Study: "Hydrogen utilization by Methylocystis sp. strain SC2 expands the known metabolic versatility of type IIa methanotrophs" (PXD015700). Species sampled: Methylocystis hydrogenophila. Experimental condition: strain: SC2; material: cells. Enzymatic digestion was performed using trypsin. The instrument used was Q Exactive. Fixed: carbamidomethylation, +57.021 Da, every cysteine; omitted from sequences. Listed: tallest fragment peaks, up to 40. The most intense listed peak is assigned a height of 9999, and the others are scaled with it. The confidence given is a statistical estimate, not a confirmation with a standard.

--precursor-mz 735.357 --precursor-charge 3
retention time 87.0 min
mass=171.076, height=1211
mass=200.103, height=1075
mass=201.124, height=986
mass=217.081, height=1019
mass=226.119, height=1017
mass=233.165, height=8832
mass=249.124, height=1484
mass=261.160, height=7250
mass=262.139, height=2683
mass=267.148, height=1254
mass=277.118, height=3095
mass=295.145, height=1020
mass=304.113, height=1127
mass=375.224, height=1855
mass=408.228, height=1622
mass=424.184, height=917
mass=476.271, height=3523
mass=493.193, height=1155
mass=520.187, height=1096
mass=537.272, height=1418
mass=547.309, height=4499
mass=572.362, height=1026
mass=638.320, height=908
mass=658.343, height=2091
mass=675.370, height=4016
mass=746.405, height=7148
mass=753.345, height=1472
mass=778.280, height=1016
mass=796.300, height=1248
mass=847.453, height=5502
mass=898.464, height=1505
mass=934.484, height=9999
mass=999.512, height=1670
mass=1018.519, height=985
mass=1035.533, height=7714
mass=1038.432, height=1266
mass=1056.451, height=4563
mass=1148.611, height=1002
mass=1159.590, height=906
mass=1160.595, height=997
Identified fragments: 262.139 -> y2 +DK | 375.224 -> y3 +L | 476.271 -> y4 +T | 547.309 -> y5 +A | 675.370 -> y6 +Q | 746.405 -> y7 +A | 847.453 -> y8 +T | 934.484 -> y9 +S | 1035.533 -> y10 +T | 1148.611 -> y11 +L | 261.160 -> b2 +IF | 408.228 -> b3 +F | 537.272 -> b4 +E | 638.320 -> b5 +T | 753.345 -> b6 +D | 1056.451 -> b9 +STD | 658.343 -> y6-17 | 1038.432 -> b9-18 | 233.165 -> a2 | 200.103 -> internal AQ | 217.081 -> internal TD | 249.124 -> internal FE-28 | 267.148 -> internal FF-28 | 277.118 -> internal FE | 295.145 -> internal FF | 304.113 -> internal TDS | 424.184 -> internal FFE | 493.193 -> internal FETD
Peptide call: IFFETDSTDLTSTAQATLDK (0.99)
Mods: none
Monoisotopic mass: 2203.0532 Da
Intensity explained: 87%
Backbone bonds with an ion: 15 of 19
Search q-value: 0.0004
Source protein: Peptidoglycan-associated lipoprotein (pal, A0ABX6EKX6)
Position in protein: 68-87
Precursor neutral mass: 2203.049 Da
Stretches of unproven order: I1-F2, S7-D9, D19-K20